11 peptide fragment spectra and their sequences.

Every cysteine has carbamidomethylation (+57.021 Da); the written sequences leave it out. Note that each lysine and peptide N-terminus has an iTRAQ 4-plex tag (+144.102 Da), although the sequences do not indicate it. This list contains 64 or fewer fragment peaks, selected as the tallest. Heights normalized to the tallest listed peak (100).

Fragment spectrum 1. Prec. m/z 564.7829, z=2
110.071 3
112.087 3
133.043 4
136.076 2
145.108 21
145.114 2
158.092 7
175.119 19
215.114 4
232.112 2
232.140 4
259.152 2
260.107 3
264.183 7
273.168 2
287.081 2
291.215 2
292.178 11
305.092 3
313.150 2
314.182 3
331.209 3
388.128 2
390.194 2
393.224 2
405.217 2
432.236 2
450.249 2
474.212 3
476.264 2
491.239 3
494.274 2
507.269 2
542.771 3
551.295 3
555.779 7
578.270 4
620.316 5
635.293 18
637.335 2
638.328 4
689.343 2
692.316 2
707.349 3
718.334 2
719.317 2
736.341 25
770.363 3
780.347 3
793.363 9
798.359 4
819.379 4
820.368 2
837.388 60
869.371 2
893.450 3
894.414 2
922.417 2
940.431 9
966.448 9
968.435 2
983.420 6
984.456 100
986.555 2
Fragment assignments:
* 112.087 = immonium R-NH3
* 133.043 = immonium C(cam)
* 145.108 = cleaved tag
* 158.092 = y1-NH3
* 175.119 = y1
* 215.114 = y2-NH3
* 232.112 = int. CV-CO
* 232.140 = y2
* 260.107 = int. CV
* 264.183 = a1
* 287.081 = int. GSC-H2O
* 292.178 = b1
* 305.092 = int. GSC
* 314.182 = y3-NH3
* 331.209 = y3
* 393.224 = b2
* 474.212 = y4-NH3
* 476.264 = b3-H2O
* 491.239 = y4
* 494.274 = b3
* 551.295 = b4
* 555.779 = parent-H2O 2+
* 578.270 = y5
* 620.316 = b5-H2O
* 635.293 = y6
* 638.328 = b5
* 718.334 = y7-H2O
* 719.317 = y7-NH3
* 736.341 = y7
* 770.363 = a6
* 780.347 = b6-H2O
* 798.359 = b6
* 819.379 = y8-H2O
* 820.368 = y8-NH3
* 837.388 = y8
Ranked matches:
#1 FTTGSCVGR 0.99
PTMs: only the fixed ones
Bonds covered: 8 of 8
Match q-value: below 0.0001
Protein: Zona pellucida-binding protein 2 (Zpbp2, Q6X786)
Precursor neutral mass: 1127.551 Da

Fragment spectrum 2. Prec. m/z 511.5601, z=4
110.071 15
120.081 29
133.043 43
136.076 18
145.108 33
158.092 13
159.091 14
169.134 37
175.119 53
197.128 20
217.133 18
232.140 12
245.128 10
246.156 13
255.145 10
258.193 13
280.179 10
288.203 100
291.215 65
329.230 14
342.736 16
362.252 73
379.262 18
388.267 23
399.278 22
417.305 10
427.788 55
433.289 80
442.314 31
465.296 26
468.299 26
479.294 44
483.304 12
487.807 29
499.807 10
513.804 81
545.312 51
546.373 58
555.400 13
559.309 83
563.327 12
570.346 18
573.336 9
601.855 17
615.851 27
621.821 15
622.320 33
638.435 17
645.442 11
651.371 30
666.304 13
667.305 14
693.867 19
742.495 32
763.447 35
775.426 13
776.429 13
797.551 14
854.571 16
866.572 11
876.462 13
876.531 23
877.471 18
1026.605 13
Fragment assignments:
* 133.043 = immonium C(cam)
* 145.108 = cleaved tag
* 291.215 = y1
* 342.736 = b4 2+
* 362.252 = y2
* 399.278 = b5 2+
* 417.305 = b1
* 433.289 = y3
* 479.294 = b6 2+
* 546.373 = y4
* 559.309 = b7 2+
* 615.851 = b8 2+
* 645.442 = y5
* 651.371 = b9 2+
* 742.495 = y6
* 797.551 = b5
Ranked matches:
#1 KPIGLCCIAPVLAAK 0.99
PTMs: only the fixed ones
Bonds covered: 12 of 14
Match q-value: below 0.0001
Protein: Glutamine amidotransferase-like class 1 domain-containing protein 3, mitochondrial (Gatd3, Q9D172)
Precursor neutral mass: 2042.211 Da

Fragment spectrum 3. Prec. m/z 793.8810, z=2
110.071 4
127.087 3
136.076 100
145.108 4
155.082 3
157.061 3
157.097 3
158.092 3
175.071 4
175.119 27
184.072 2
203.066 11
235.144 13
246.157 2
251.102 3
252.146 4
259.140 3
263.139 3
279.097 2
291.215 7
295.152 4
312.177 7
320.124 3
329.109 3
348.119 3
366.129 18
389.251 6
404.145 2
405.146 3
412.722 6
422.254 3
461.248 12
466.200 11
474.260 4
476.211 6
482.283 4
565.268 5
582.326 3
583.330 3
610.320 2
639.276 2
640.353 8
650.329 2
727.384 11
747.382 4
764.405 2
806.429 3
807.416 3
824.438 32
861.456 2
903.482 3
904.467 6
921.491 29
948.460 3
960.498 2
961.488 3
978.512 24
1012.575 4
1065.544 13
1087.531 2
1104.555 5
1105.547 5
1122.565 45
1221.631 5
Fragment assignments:
* 136.076 = immonium Y
* 145.108 = cleaved tag
* 246.157 = a1
* 291.215 = y1
* 348.119 = int. SDY-H2O
* 366.129 = int. SDY
* 422.254 = y2
* 476.211 = b3
* 639.276 = b4
Ranked matches:
#1 ESDYYYSLMK 0.90
PTMs: only the fixed ones
Bonds covered: 4 of 9
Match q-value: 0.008
Protein: Dynein axonemal heavy chain 3 (Dnah3, Q8BW94)
Precursor neutral mass: 1585.747 Da

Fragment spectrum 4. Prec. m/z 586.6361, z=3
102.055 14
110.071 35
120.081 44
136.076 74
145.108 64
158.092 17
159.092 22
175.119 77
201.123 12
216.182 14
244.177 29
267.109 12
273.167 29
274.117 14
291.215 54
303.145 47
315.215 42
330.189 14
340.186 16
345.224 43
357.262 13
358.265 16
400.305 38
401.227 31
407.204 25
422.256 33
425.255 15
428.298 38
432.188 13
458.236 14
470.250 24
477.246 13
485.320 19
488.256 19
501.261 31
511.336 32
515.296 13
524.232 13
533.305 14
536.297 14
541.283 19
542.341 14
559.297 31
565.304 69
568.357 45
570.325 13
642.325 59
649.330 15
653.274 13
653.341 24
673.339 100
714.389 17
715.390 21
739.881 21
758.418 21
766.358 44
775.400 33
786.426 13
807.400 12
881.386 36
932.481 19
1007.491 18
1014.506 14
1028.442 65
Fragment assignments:
* 102.055 = immonium E
* 110.071 = immonium H
* 120.081 = immonium F
* 145.108 = cleaved tag
* 303.145 = y2
* 330.189 = b2
* 340.186 = int. PLE
* 401.227 = b3
* 432.188 = y3
* 470.250 = b4-H2O
* 477.246 = int. PLEH
* 488.256 = b4
* 541.283 = b5-H2O
* 559.297 = b5
* 642.325 = y5
* 673.339 = b6
* 786.426 = b7
Ranked matches:
#1 NAASANISGSVPLEHF 0.99
PTMs: only the fixed ones
Bonds covered: 9 of 15
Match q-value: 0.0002
Protein: Aquaporin-7 (Aqp7, O54794)
Precursor neutral mass: 1756.886 Da

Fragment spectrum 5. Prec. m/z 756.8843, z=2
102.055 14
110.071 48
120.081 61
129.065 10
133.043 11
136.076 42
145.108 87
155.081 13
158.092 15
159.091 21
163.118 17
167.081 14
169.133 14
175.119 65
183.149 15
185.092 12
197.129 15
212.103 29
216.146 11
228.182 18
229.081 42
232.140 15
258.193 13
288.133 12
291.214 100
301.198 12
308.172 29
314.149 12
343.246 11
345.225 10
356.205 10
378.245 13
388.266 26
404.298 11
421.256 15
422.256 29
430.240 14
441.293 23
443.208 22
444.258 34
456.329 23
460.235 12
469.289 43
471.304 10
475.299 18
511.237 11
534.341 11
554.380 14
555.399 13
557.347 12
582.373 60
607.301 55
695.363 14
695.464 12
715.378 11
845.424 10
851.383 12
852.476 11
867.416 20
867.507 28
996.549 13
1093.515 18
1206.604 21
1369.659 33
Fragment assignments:
* 102.055 = immonium E
* 120.081 = immonium F
* 136.076 = immonium Y
* 145.108 = cleaved tag
* 158.092 = y1-NH3
* 175.119 = y1
* 308.172 = b1
* 421.256 = b2
* 443.208 = y4-NH3
* 460.235 = y4
* 534.341 = b3
* 607.301 = y5
Ranked matches:
#1 YLLEQDFPGMR 0.99
PTMs: only the fixed ones
Bonds covered: 6 of 10
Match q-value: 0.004
Precursor neutral mass: 1511.754 Da

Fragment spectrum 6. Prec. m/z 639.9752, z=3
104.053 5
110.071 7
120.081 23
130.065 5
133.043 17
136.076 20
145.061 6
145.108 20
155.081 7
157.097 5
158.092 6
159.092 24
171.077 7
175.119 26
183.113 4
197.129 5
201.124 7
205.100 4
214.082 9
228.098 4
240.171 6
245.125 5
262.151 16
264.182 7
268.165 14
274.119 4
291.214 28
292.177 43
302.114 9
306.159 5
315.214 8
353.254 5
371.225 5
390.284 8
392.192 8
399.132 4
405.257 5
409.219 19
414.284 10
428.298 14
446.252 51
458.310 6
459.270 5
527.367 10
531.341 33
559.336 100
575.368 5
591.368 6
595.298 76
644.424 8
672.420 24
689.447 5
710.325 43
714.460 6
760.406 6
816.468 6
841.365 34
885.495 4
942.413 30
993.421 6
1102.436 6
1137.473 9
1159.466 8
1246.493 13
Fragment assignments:
* 104.053 = immonium M
* 120.081 = immonium F
* 133.043 = immonium C(cam)
* 145.061 = int. SG
* 145.108 = cleaved tag
* 155.081 = int. PG
* 158.092 = y1-NH3
* 159.092 = immonium W
* 175.119 = y1
* 183.113 = int. IS-H2O
* 201.124 = int. IS
* 245.125 = y2-NH3
* 262.151 = y2
* 264.182 = a1
* 268.165 = int. PGL
* 274.119 = int. DW-CO
* 292.177 = b1
* 302.114 = int. DW
* 392.192 = y3-NH3
* 409.219 = y3
* 446.252 = b3
* 531.341 = a4
* 559.336 = b4
* 595.298 = y4
* 644.424 = a5
* 672.420 = b5
* 710.325 = y5
* 816.468 = b7
* 841.365 = y6
* 942.413 = y7
* 1102.436 = y8
* 1159.466 = y9
* 1246.493 = y10
Ranked matches:
#1 FPGLISGCTMDWFSR 0.99
PTMs: only the fixed ones
Bonds covered: 13 of 14
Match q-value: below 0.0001
Protein: Dynein axonemal heavy chain 8 (Dnah8, Q91XQ0)
Precursor neutral mass: 1916.904 Da

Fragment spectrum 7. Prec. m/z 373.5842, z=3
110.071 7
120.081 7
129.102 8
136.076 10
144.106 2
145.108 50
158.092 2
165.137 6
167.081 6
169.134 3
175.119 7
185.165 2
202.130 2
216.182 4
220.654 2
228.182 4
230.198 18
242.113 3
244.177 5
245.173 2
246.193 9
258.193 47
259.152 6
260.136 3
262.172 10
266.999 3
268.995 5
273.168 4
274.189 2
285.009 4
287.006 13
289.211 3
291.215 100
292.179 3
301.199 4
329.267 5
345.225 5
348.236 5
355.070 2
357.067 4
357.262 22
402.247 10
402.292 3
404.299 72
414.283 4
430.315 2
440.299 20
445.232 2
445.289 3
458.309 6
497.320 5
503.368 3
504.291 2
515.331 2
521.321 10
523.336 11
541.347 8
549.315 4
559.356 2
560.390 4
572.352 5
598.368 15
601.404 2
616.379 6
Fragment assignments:
* 145.108 = cleaved tag
* 230.198 = a1
* 258.193 = b1
* 274.189 = y1-NH3
* 291.215 = y1
* 329.267 = a2
* 357.262 = b2
* 404.299 = y2
* 430.315 = a3
* 440.299 = b3-H2O
* 458.309 = b3
* 503.368 = y3
* 541.347 = b4-H2O
* 559.356 = b4
* 560.390 = y4
* 598.368 = b5-H2O
* 616.379 = b5
Ranked matches:
#1 LVTTGVLK 0.99
PTMs: only the fixed ones
Bonds covered: 7 of 7
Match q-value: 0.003
Precursor neutral mass: 1117.731 Da

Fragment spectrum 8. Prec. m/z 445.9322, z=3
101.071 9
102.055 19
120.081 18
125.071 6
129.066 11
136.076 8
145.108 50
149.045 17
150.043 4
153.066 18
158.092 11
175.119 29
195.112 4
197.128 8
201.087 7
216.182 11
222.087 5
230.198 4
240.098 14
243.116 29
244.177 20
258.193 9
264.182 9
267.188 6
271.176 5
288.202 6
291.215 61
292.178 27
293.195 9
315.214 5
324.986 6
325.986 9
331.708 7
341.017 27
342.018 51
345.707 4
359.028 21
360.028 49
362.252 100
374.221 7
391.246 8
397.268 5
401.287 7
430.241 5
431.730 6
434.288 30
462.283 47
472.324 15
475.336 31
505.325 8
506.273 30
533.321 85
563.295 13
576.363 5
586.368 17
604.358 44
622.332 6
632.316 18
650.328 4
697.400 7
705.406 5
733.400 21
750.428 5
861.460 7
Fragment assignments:
* 101.071 = immonium Q
* 102.055 = immonium E
* 120.081 = immonium F
* 145.108 = cleaved tag
* 201.087 = int. AE
* 230.198 = a1
* 258.193 = b1
* 291.215 = y1
* 292.178 = y7 3+
* 315.214 = b2
* 362.252 = y2
* 434.288 = a3
* 462.283 = b3
* 475.336 = y3
* 505.325 = a4
* 533.321 = b4
* 576.363 = a5
* 586.368 = y4-NH3
* 604.358 = b5
* 705.406 = a6
* 733.400 = b6
* 861.460 = b7
Ranked matches:
#1 IGFAAEQLAK 0.99
PTMs: only the fixed ones
Bonds covered: 9 of 9
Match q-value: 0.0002
Protein: Dolichyl-diphosphooligosaccharide--protein glycosyltransferase subunit TUSC3 (Tusc3, Q8BTV1)
Precursor neutral mass: 1334.775 Da

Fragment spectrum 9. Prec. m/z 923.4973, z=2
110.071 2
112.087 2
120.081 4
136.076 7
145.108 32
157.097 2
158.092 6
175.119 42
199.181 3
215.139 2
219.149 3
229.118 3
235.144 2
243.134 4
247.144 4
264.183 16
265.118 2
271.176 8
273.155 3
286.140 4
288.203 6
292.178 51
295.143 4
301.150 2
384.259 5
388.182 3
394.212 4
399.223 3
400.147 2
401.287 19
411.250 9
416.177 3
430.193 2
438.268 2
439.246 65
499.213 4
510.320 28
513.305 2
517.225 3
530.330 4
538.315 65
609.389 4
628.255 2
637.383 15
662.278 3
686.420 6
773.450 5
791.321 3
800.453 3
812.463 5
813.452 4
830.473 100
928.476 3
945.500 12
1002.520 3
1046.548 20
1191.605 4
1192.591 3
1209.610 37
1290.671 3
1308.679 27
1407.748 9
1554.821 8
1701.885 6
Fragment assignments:
* 112.087 = immonium R-NH3
* 120.081 = immonium F
* 136.076 = immonium Y
* 145.108 = cleaved tag
* 157.097 = int. GV
* 158.092 = y1-NH3
* 175.119 = y1
* 215.139 = int. EL-CO
* 219.149 = int. FV-CO
* 229.118 = int. VE
* 243.134 = int. EL
* 247.144 = int. FV
* 264.183 = a1
* 265.118 = int. YT
* 271.176 = y2-NH3
* 286.140 = int. GVE
* 288.203 = y2
* 292.178 = b1
* 301.150 = int. GSGV
* 384.259 = y3-NH3
* 399.223 = int. GVEL
* 401.287 = y3
* 411.250 = a2
* 439.246 = b2
* 510.320 = a3
* 513.305 = y4-NH3
* 530.330 = y4
* 538.315 = b3
* 609.389 = a4
* 637.383 = b4
* 686.420 = y6
* 773.450 = y7
* 800.453 = b5
* 812.463 = y8-H2O
* 813.452 = y8-NH3
* 830.473 = y8
* 928.476 = y9-NH3
* 945.500 = y9
* 1046.548 = y10
* 1191.605 = y11-H2O
* 1192.591 = y11-NH3
* 1209.610 = y11
* 1290.671 = y12-H2O
* 1308.679 = y12
* 1407.748 = y13
* 1554.821 = y14
Ranked matches:
#1 FFVVYTDGSGVELLR 0.99
PTMs: only the fixed ones
Bonds covered: 13 of 14
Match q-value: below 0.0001
Protein: Sperm-associated antigen 17 (Spag17, Q5S003)
Precursor neutral mass: 1844.980 Da

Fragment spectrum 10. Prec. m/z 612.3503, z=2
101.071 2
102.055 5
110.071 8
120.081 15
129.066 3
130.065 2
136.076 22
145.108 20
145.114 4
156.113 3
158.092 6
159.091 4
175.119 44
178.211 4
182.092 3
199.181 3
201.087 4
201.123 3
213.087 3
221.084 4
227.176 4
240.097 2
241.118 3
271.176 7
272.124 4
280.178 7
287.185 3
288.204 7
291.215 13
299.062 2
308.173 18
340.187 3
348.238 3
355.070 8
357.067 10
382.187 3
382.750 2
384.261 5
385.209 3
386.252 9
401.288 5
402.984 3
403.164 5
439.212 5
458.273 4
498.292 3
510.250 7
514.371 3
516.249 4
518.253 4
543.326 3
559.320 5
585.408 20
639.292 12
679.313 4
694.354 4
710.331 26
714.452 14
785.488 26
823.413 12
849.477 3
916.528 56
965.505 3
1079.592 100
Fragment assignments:
* 102.055 = immonium E
* 136.076 = immonium Y
* 145.108 = cleaved tag
* 158.092 = y1-NH3
* 175.119 = y1
* 199.181 = int. LL-CO
* 201.087 = int. AE
* 227.176 = int. LL
* 271.176 = y2-NH3
* 272.124 = int. AEA
* 280.178 = a1
* 288.204 = y2
* 308.173 = b1
* 384.261 = y3-NH3
* 385.209 = int. AEAL
* 401.288 = y3
* 403.164 = int. MAEA
* 439.212 = b2
* 510.250 = b3
* 514.371 = y4
* 585.408 = y5
* 639.292 = b4
* 710.331 = b5
* 714.452 = y6
* 785.488 = y7
* 823.413 = b6
* 916.528 = y8
Ranked matches:
#1 YMAEALLLR 0.99
PTMs: only the fixed ones
Bonds covered: 8 of 8
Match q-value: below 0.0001
Precursor neutral mass: 1222.686 Da

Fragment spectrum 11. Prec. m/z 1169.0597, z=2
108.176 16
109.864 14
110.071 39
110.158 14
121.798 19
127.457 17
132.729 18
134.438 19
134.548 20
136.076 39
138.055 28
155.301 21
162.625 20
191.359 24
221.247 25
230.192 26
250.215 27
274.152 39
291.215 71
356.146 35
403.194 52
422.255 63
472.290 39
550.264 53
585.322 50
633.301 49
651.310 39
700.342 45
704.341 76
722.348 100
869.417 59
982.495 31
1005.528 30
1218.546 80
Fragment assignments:
* 110.071 = immonium H
* 136.076 = immonium Y
* 274.152 = b1
* 291.215 = y1
* 356.146 = int. PEE
* 403.194 = b2
* 422.255 = y2
* 550.264 = b3
* 585.322 = y3
* 633.301 = b4-H2O
* 651.310 = b4
* 700.342 = y4
* 704.341 = b5-H2O
* 722.348 = b5
* 869.417 = b6
* 982.495 = b7
* 1218.546 = y8
Ranked matches:
#1 EEFTAFLHPEEYDYMK 0.90
PTMs: only the fixed ones
Bonds covered: 12 of 15
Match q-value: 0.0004
Protein: Calumenin (Calu, O35887)
Precursor neutral mass: 2336.105 Da

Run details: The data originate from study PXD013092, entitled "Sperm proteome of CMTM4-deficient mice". The sample was obtained from Mus musculus. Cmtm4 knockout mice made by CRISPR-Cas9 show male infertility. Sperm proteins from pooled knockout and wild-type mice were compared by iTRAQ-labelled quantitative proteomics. Experimental condition: material: sperm; itraq mix: Cmtm4 knockout and wild type. Digestion was done with trypsin. Tandem mass spectra were obtained on Q Exactive.